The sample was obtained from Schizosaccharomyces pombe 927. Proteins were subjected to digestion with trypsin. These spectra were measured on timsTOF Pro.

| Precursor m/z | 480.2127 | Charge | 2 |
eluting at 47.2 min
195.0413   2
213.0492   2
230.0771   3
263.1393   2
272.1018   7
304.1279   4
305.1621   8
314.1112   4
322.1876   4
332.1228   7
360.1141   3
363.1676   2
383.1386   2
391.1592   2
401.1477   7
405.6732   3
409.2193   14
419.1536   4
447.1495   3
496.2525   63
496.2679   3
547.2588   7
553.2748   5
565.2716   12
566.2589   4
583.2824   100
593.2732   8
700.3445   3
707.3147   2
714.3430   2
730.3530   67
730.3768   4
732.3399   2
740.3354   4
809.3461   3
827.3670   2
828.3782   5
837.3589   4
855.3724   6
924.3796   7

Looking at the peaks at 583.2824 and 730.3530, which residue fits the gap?
The residue matching the gap of 147.0706 is phenylalanine (F), residue mass 147.0684.

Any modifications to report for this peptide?
No, there is none to report.

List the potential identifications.
DNFSSSFR [0.99]

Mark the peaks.
213.0492 is b2-NH3+ | 230.0771 is b2+ | 305.1621 is y2-NH3+ | 322.1876 is y2+ | 409.2193 is y3+ | 447.1495 is b4-NH3+ | 496.2525 is y4+ | 565.2716 is y5-H2O+ | 566.2589 is y5-NH3+ | 583.2824 is y5+ | 730.3530 is y6+ | 827.3670 is y7-NH3+

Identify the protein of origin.
C-4 methylsterol oxidase erg25 (erg25, Q9UUH4), residues 261 to 268.

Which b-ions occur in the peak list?
b2.